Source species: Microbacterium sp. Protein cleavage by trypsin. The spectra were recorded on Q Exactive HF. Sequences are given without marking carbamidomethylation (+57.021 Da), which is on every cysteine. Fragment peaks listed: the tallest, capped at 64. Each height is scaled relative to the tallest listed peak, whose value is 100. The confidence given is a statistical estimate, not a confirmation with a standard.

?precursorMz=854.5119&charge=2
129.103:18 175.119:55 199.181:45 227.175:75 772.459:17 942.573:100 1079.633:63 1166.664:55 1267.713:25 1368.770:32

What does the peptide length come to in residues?
Length: 16 residues.

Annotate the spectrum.
y1 (175.119) | a2 (199.181) | b2 (227.175) | y9 (942.573) | y10 (1079.633) | y11 (1166.664) | y12 (1267.713) | y13 (1368.770)

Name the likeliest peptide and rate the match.
- LILTTSHGLALTQALR [99%]

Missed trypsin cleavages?
None were missed.

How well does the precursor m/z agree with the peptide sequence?
A theoretical m/z of 854.5094 puts the error at +2.9 ppm.